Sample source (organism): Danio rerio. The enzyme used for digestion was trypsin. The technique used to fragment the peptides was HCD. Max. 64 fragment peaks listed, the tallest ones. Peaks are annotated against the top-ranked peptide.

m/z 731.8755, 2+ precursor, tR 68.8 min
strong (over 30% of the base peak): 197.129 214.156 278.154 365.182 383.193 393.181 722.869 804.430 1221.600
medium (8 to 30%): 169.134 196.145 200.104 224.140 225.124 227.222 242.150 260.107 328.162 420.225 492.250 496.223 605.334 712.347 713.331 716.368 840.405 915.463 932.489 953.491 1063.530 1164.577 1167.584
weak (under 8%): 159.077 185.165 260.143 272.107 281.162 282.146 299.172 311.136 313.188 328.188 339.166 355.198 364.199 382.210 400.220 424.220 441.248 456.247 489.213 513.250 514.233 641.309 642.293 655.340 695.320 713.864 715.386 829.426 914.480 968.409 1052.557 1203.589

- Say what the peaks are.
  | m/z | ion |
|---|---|
| 278.154 | y2+ |
| 393.181 | y3+ |
| 492.250 | y4+ |
| 605.334 | y5+ |
| 804.430 | y7+ |
| 932.489 | y8+ |
| 1063.530 | y9+ |
| 1164.577 | y10+ |
| 1221.600 | y11+ |
| 242.150 | b2+ |
| 299.172 | b3+ |
| 400.220 | b4+ |
| 260.143 | y2-H2O+ |
| 715.386 | y6-H2O+ |
| 716.368 | y6-NH3+ |
| 914.480 | y8-H2O+ |
| 915.463 | y8-NH3+ |
| 1203.589 | y11-H2O+ |
| 224.140 | b2-H2O+ |
| 225.124 | b2-NH3+ |
| 281.162 | b3-H2O+ |
| 282.146 | b3-NH3+ |
| 382.210 | b4-H2O+ |
| 383.193 | b4-NH3+ |
| 513.250 | b5-H2O+ |
| 514.233 | b5-NH3+ |
| 641.309 | b6-H2O+ |
| 642.293 | b6-NH3+ |
| 712.347 | b7-H2O+ |
| 713.331 | b7-NH3+ |
| 840.405 | b8-H2O+ |
| 953.491 | b9-H2O+ |
| 1052.557 | b10-H2O+ |
| 1167.584 | b11-H2O+ |
| 214.156 | a2+ |
| 722.869 | precursor-H2O++ |
| 159.077 | int GT |
| 200.104 | int QA |
| 260.107 | int MQ |
| 313.188 | int AQL |
| 328.162 | int QAQ |
| 328.188 | int LVD |
| 441.248 | int QAQL |
| 456.247 | int QLVD |

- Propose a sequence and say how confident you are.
  * QIGTMQAQLVDMK, very strong

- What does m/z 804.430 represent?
  Ion y7+ is the peak at m/z 804.430: the last 7 residues (AQLVDMK), charge 1+.

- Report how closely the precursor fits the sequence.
  Expected m/z 731.8733; deviation +3.1 ppm.

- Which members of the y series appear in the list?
  y2, y3, y4, y5, y7, y8, y9, y10 and y11.